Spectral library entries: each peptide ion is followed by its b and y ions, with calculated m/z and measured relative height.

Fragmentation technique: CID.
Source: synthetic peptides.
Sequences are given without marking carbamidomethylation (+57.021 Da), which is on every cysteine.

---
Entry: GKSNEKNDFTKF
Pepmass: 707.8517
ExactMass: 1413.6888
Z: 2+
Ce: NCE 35
productMz: [294.181, 387.199, 395.229, 514.756, 516.241, 542.297, 561.265, 615.293, 625.312, 644.336, 657.324, 758.379, 771.367, 873.406, 899.462, 1020.474, 1028.505, 1121.522, 1142.548, 1229.580]
I: [6, 1, 3, 3, 4, 20, 8, 19, 100, 16, 3, 1, 6, 21, 8, 11, 2, 29, 3, 8]
annotation: ["y2", "b4", "y3", "y8^2+", "b5", "y4", "b10^2+", "y10^2+", "b11^2+", "b6", "y5", "b7", "y6", "b8", "y7", "b9", "y8", "b10", "y9", "y10"]

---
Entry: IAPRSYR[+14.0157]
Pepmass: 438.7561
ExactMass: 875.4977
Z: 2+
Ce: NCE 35
productMz: [185.128, 189.135, 298.169, 346.696, 352.198, 382.214, 525.314, 595.331, 688.378, 692.384, 763.421]
I: [16, 25, 1, 100, 6, 36, 4, 2, 23, 11, 1]
annotation: ["b2", "y1", "y4^2+", "y5^2+", "y2", "y6^2+", "b5", "y4", "b6", "y5", "y6"]

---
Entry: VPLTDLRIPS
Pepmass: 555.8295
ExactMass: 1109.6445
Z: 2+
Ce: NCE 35
productMz: [197.128, 203.103, 310.213, 316.187, 398.240, 401.227, 411.260, 454.782, 457.769, 472.288, 503.308, 506.295, 526.287, 585.372, 639.371, 700.399, 795.472, 801.446, 908.556, 914.531, 1011.583]
I: [5, 11, 3, 3, 2, 4, 3, 5, 2, 6, 12, 100, 9, 18, 1, 17, 5, 32, 24, 23, 3]
annotation: ["b2", "y2", "b3", "y3", "b7^2+", "y7^2+", "b4", "b8^2+", "y8^2+", "y4", "b9^2+", "y9^2+", "b5", "y5", "b6", "y6", "b7", "y7", "b8", "y8", "y9"]

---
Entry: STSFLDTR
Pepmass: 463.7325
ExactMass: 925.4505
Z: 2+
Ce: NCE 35
productMz: [175.119, 189.087, 252.642, 276.167, 369.693, 391.194, 420.217, 423.187, 504.278, 536.271, 651.346, 738.378, 752.346]
I: [1, 31, 2, 34, 19, 31, 5, 9, 37, 12, 36, 100, 1]
annotation: ["y1", "b2", "y4^2+", "y2", "y6^2+", "y3", "y7^2+", "b4", "y4", "b5", "y5", "y6", "b7"]

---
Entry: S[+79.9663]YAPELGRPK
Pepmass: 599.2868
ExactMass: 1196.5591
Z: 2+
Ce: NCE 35
productMz: [244.166, 331.069, 398.737, 400.267, 402.106, 434.256, 457.288, 499.159, 515.788, 526.234, 570.372, 699.415, 741.286, 796.468, 798.307, 867.505, 954.408]
I: [5, 13, 64, 4, 41, 51, 17, 2, 52, 2, 13, 3, 3, 100, 2, 2, 10]
annotation: ["y2", "b2", "y7^2+", "y3", "b3", "y8^2+", "y4", "b4", "y9^2+", "b9^2+", "y5", "y6", "b6", "y7", "b7", "y8", "b8"]

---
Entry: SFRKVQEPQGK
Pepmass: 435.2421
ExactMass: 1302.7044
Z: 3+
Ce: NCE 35
productMz: [147.113, 204.134, 215.126, 235.108, 309.690, 332.193, 343.677, 373.719, 391.209, 393.211, 429.246, 457.259, 486.767, 519.304, 535.309, 550.796, 558.288, 579.307, 608.844, 618.372, 686.347, 746.431, 875.473]
I: [3, 9, 3, 3, 14, 2, 2, 3, 8, 5, 100, 3, 5, 14, 11, 17, 10, 28, 2, 7, 4, 3, 6]
annotation: ["y1", "y2", "y4^2+", "b2", "b5^2+", "y3", "y6^2+", "b6^2+", "b3", "y7^2+", "y4", "y8^2+", "b8^2+", "b4", "y9^2+", "b9^2+", "y5", "b10^2+", "y10^2+", "b5", "y6", "b6", "b7"]

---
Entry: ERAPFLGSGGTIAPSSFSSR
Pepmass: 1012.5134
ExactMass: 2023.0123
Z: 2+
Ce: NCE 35
productMz: [357.188, 496.251, 555.283, 583.283, 593.814, 601.309, 627.310, 629.333, 670.315, 714.393, 767.368, 771.415, 785.897, 834.423, 838.405, 858.447, 869.942, 881.942, 915.468, 925.458, 947.992, 951.489, 972.490, 1052.537, 1073.537, 1109.559, 1166.580, 1186.621, 1253.612, 1257.659, 1310.634, 1423.718, 1441.743, 1570.786, 1667.839, 1675.844, 1738.876, 1849.908]
I: [8, 5, 2, 5, 2, 8, 2, 2, 2, 8, 45, 5, 5, 8, 32, 5, 2, 5, 5, 2, 100, 18, 18, 8, 8, 8, 18, 15, 15, 45, 32, 15, 5, 2, 22, 5, 15, 5]
annotation: ["b3", "y4", "y11^2+", "y5", "b12^2+", "b5", "y13^2+", "b13^2+", "y6", "b6", "y7", "b7", "y16^2+", "y17^2+", "y8", "b8", "y18^2+", "b18^2+", "b9", "b19^2+", "y19^2+", "y9", "b10", "y10", "b11", "y11", "y12", "b12", "y13", "b13", "y14", "y15", "b15", "y16", "y17", "b17", "y18", "b19"]

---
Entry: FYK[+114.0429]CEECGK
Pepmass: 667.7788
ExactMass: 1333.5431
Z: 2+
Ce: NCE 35
productMz: [204.134, 311.139, 364.165, 493.208, 512.713, 553.277, 566.215, 594.245, 622.250, 713.308, 782.281, 842.350, 971.393, 1024.419, 1131.423, 1187.482, 1188.445]
I: [3, 6, 17, 12, 100, 53, 3, 39, 20, 3, 78, 10, 9, 44, 8, 1, 4]
annotation: ["y2", "b2", "y3", "y4", "y7^2+", "b3", "b7^2+", "y8^2+", "y5", "b4", "y6", "b5", "b6", "y7", "b7", "y8", "b8"]

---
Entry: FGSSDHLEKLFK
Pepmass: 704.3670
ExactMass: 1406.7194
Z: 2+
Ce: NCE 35
productMz: [205.097, 292.129, 294.181, 379.161, 389.247, 407.265, 457.777, 494.188, 501.238, 515.290, 535.360, 557.780, 558.806, 602.322, 631.247, 664.403, 744.331, 777.487, 873.374, 914.546, 1001.469, 1029.573, 1114.553, 1116.605, 1203.637, 1260.658, 1261.621]
I: [1, 3, 12, 1, 2, 10, 3, 15, 4, 1, 17, 16, 11, 100, 43, 21, 13, 12, 20, 41, 15, 4, 16, 4, 71, 2, 28]
annotation: ["b2", "b3", "y2", "b4", "y6^2+", "y3", "y7^2+", "b5", "b9^2+", "y8^2+", "y4", "b10^2+", "y9^2+", "y10^2+", "b6", "y5", "b7", "y6", "b8", "y7", "b9", "y8", "b10", "y9", "y10", "y11", "b11"]

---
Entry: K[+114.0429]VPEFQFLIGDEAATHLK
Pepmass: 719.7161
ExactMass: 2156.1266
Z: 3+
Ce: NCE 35
productMz: [342.214, 471.238, 495.756, 498.303, 527.780, 552.298, 569.341, 608.840, 640.378, 769.420, 795.420, 843.436, 884.447, 908.467, 941.469, 949.476, 958.002, 990.504, 1006.018, 1054.553, 1103.588]
I: [7, 1, 2, 2, 2, 3, 2, 1, 2, 2, 2, 2, 2, 100, 11, 1, 1, 2, 2, 3, 2]
annotation: ["b2", "y9^2+", "b7^2+", "y4", "y10^2+", "b8^2+", "y5", "b9^2+", "y6", "y7", "y14^2+", "b6", "y8", "y16^2+", "y9", "b16^2+", "y17^2+", "b7", "b17^2+", "y10", "b8"]

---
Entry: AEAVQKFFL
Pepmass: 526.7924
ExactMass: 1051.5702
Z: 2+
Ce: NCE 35
productMz: [201.087, 272.124, 279.170, 341.700, 371.193, 387.711, 391.234, 426.239, 426.753, 461.245, 491.274, 499.251, 554.334, 627.346, 682.392, 774.414, 781.461, 852.498, 921.483]
I: [47, 43, 59, 2, 44, 12, 2, 9, 29, 83, 6, 32, 38, 14, 100, 99, 38, 89, 94]
annotation: ["b2", "b3", "y2", "y5^2+", "b4", "b7^2+", "y6^2+", "y3", "y7^2+", "b8^2+", "y8^2+", "b5", "y4", "b6", "y5", "b7", "y6", "y7", "b8"]

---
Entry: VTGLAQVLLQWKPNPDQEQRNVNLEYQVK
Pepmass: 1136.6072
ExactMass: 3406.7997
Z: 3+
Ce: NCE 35
productMz: [442.266, 537.303, 553.796, 570.325, 666.346, 669.393, 695.875, 717.927, 760.397, 774.948, 779.430, 782.477, 823.475, 824.426, 880.988, 893.473, 895.561, 930.466, 945.018, 987.487, 992.541, 1023.620, 1036.014, 1073.568, 1100.061, 1106.584, 1151.619, 1193.101, 1208.640, 1209.699, 1257.130, 1258.174, 1313.672, 1315.196, 1337.794, 1370.214, 1371.738, 1390.744, 1419.749, 1434.847, 1436.259, 1483.778, 1519.786, 1548.890, 1575.838, 1581.820, 1604.349, 1631.354, 1647.845, 1760.969, 1762.872]
I: [3, 9, 3, 2, 9, 8, 4, 2, 2, 2, 5, 9, 2, 30, 1, 3, 12, 15, 2, 6, 4, 9, 100, 8, 46, 11, 2, 15, 1, 16, 14, 13, 34, 10, 6, 12, 14, 3, 23, 2, 6, 4, 14, 2, 2, 19, 3, 6, 3, 6, 6]
annotation: ["b5", "y4", "y9^2+", "b6", "y5", "b7", "y11^2+", "b13^2+", "y12^2+", "b14^2+", "y6", "b8", "b15^2+", "y13^2+", "b16^2+", "y7", "b9", "y15^2+", "b17^2+", "y16^2+", "y8", "b10", "y17^2+", "b19^2+", "y18^2+", "y9", "b20^2+", "y19^2+", "b21^2+", "b11", "y20^2+", "b22^2+", "y21^2+", "b23^2+", "b12", "y22^2+", "b24^2+", "y11", "y23^2+", "b13", "b25^2+", "y24^2+", "y12", "b14", "y26^2+", "b27^2+", "y27^2+", "b28^2+", "y13", "b16", "y14"]